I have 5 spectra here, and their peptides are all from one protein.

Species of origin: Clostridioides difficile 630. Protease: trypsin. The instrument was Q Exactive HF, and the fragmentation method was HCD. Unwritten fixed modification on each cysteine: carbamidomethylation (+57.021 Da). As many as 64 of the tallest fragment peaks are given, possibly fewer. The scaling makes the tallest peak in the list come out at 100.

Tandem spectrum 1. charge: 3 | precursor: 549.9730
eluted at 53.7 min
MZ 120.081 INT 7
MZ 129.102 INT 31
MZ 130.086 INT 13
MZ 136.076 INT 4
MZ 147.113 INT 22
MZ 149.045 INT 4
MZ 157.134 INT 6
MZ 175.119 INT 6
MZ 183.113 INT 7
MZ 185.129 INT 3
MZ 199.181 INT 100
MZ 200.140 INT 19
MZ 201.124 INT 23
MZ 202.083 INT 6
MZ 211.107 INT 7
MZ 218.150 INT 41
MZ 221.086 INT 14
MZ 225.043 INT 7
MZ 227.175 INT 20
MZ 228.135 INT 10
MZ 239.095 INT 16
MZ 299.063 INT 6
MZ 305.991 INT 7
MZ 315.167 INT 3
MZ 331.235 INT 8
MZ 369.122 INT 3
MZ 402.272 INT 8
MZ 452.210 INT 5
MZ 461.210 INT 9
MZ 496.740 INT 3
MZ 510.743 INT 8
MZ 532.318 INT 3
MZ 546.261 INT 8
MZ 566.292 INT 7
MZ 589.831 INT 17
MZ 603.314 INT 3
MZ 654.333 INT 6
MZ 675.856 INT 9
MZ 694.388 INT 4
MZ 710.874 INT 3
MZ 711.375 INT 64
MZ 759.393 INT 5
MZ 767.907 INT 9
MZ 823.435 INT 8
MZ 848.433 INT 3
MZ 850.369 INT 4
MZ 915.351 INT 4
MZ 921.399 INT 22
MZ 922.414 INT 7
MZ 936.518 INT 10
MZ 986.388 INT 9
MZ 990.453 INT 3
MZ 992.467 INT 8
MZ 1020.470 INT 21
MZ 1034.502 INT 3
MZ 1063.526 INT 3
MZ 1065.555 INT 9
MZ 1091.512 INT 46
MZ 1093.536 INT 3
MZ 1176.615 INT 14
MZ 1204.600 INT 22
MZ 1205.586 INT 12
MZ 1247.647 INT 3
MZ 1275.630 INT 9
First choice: LIAGDDRYATAVAIAK
Certainty: firm, 99%
Identified fragments:
y1-H2O+ 129.102
y1-NH3+ 130.086
immonium Y 136.076
y1+ 147.113
int IA-CO 157.134
int IA 185.129
a2+ 199.181
y2-H2O+ 200.140
y2-NH3+ 201.124
y2+ 218.150
b2+ 227.175
y3+ 331.235
y4+ 402.272
y10++ 532.318
y11++ 589.831
y13++ 675.856
y14++ 711.375
Apparently also in the isolation window: ININQEIEKEYVR, 3+, precursor 549.96. Ions: y1+ 175.119, b2+ 228.135, y4+ 566.292, y5+ 694.388, y6+ 823.435, y7+ 936.518, y8+ 1065.555

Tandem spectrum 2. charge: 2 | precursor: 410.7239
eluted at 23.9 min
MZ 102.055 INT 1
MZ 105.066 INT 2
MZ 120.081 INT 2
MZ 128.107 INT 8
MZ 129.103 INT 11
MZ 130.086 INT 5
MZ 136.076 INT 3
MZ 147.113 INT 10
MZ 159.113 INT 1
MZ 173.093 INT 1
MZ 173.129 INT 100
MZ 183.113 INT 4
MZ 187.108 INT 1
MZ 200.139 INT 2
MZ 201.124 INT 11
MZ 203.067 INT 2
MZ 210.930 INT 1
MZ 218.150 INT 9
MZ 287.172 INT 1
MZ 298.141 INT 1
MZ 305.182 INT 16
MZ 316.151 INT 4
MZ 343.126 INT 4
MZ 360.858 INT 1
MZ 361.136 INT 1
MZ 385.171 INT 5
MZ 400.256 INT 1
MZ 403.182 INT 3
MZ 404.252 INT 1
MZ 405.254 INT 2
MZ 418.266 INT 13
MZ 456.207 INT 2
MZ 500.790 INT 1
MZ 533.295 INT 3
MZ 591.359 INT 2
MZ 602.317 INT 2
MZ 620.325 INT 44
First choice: SISDISAK
Certainty: firm, 99%
Identified fragments:
y1-H2O+ 129.103
y1-NH3+ 130.086
y1+ 147.113
a2+ 173.129
b2-H2O+ 183.113
y2-H2O+ 200.139
b2+ 201.124
int SD 203.067
y2+ 218.150
y3-H2O+ 287.172
int ISD-H2O 298.141
y3+ 305.182
int ISD 316.151
b4-H2O+ 385.171
y4-H2O+ 400.256
b4+ 403.182
y4+ 418.266
y5+ 533.295
y6-H2O+ 602.317
y6+ 620.325

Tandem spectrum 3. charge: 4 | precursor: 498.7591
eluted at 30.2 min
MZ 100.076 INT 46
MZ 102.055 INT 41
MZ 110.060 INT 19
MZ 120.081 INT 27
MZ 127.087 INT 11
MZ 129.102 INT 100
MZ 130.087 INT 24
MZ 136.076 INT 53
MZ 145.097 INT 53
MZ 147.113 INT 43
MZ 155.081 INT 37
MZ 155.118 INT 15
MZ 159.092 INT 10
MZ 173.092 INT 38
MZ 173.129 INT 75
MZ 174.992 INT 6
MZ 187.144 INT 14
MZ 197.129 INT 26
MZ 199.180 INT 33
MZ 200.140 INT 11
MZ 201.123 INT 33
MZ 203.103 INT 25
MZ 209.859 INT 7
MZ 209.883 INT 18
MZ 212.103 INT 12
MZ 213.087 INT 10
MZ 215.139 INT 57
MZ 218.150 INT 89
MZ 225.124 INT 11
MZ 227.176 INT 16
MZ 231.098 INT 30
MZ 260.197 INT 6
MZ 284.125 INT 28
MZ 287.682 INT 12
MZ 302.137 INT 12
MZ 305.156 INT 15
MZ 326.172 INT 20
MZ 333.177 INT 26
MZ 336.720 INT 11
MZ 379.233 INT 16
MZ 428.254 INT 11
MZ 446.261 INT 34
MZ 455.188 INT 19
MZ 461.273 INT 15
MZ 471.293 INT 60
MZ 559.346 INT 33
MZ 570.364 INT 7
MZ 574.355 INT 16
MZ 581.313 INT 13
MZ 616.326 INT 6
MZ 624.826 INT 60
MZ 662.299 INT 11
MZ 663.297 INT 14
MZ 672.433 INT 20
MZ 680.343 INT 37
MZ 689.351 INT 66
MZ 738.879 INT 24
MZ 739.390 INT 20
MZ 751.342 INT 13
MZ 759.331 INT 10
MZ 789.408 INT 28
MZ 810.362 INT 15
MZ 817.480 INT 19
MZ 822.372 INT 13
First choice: ATELTVESTNEKDLKDAK
Certainty: firm, 99%
Identified fragments:
immonium E 102.055
y1-H2O+ 129.102
y1-NH3+ 130.087
a2+ 145.097
y1+ 147.113
b2-H2O+ 155.081
b2+ 173.092
y2-H2O+ 200.140
y2-NH3+ 201.123
y2+ 218.150
b3-H2O+ 284.125
y5++ 287.682
b3+ 302.137
y3+ 333.177
int LKDA 428.254
y4+ 461.273
y5+ 574.355
y10++ 581.313
y11++ 624.826
y12-H2O++ 680.343
y12++ 689.351
y13++ 738.879
y14++ 789.408
y7+ 817.480

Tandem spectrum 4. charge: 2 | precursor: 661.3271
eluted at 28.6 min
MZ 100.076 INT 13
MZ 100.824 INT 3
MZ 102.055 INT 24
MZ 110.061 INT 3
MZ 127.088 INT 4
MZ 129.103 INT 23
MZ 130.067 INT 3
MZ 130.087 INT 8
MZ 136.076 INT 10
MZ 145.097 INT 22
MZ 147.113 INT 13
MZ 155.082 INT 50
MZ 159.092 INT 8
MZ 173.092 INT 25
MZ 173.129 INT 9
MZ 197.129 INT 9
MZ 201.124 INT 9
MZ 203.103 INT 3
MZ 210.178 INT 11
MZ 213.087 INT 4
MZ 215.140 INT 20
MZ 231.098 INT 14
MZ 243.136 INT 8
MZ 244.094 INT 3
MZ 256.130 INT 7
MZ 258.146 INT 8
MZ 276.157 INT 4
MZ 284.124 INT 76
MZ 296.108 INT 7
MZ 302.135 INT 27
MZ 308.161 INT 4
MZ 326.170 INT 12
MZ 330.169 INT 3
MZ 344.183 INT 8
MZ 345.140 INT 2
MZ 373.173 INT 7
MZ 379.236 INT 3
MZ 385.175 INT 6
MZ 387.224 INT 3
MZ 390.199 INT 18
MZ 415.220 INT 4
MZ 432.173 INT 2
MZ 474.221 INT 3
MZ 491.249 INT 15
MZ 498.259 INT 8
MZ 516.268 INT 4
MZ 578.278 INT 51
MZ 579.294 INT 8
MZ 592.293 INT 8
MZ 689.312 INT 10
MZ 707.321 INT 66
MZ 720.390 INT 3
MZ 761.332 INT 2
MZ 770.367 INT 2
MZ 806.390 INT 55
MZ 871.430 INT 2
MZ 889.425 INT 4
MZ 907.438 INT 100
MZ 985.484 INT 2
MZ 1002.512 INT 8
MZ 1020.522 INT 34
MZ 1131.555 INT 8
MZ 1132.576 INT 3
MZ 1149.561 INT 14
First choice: ATELTVESTNEK
Certainty: firm, 99%
Identified fragments:
immonium E 102.055
y1-H2O+ 129.103
y1-NH3+ 130.087
a2+ 145.097
y1+ 147.113
b2-H2O+ 155.082
b2+ 173.092
int TV-CO 173.129
int LT-H2O 197.129
int TV 201.124
int TE-CO 203.103
int TE-H2O 213.087
int LT 215.140
int TE 231.098
int EL 243.136
int NE 244.094
y2-H2O+ 258.146
y2+ 276.157
b3-H2O+ 284.124
b3+ 302.135
int TEL-H2O 326.170
int TVE 330.169
int TEL 344.183
int TNE 345.140
y3-NH3+ 373.173
a4+ 387.224
y3+ 390.199
b4+ 415.220
int ESTN 432.173
y4-NH3+ 474.221
y4+ 491.249
b5-H2O+ 498.259
b5+ 516.268
y5+ 578.278
y6-H2O+ 689.312
y6+ 707.321
y7+ 806.390
y8-H2O+ 889.425
y8+ 907.438
y9-H2O+ 1002.512
y9+ 1020.522
y10-H2O+ 1131.555
y10+ 1149.561

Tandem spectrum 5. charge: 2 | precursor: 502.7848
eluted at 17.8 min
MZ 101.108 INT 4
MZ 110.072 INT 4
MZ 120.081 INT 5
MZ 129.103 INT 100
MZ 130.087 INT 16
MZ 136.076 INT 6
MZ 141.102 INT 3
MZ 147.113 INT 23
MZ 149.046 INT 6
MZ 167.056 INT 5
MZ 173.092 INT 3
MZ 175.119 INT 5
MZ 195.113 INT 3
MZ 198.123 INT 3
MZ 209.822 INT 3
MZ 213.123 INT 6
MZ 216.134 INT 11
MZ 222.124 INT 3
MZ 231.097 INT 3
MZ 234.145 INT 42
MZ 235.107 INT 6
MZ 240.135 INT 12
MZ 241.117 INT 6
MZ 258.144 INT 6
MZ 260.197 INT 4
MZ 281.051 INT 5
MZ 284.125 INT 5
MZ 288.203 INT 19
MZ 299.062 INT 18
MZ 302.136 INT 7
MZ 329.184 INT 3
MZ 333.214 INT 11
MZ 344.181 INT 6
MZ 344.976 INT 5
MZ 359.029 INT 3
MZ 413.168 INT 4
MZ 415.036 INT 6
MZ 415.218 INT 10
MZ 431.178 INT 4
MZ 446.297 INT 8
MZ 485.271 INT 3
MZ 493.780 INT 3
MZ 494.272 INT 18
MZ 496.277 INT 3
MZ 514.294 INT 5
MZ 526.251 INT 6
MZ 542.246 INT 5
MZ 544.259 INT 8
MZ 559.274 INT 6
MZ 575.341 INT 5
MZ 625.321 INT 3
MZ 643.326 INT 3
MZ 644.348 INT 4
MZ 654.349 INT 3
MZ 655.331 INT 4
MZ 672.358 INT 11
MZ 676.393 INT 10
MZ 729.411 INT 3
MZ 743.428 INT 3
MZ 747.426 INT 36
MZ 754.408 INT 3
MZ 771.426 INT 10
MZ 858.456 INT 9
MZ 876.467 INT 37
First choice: KEATELVSK
Certainty: firm, 99%
Identified fragments:
a1+ 101.108
y1-H2O+ 129.103
y1-NH3+ 130.087
y1+ 147.113
int AT 173.092
y2-H2O+ 216.134
int TE 231.097
y2+ 234.145
b2-H2O+ 240.135
b2-NH3+ 241.117
b2+ 258.144
int EAT-H2O 284.125
int EAT 302.136
b3+ 329.184
y3+ 333.214
int TEL 344.181
int ATEL 415.218
int EATE 431.178
y4+ 446.297
precursor-H2O++ 493.780
precursor-NH3++ 494.272
b5-NH3+ 542.246
b5+ 559.274
y5+ 575.341
b6-H2O+ 654.349
b6-NH3+ 655.331
b6+ 672.358
y6+ 676.393
y7-H2O+ 729.411
a7+ 743.428
y7+ 747.426
b7+ 771.426
b8+ 858.456
y8+ 876.467

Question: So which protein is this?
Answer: Cell wall binding protein cwp2 (cwp2, Q183M5).

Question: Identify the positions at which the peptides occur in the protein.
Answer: KEATELVSK (38-46), SISDISAK (270-277), ATELTVESTNEK (297-308), ATELTVESTNEKDLKDAK (297-314), LIAGDDRYATAVAIAK (325-340).

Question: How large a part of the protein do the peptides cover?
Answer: A total of 51 of 623 residues (8%).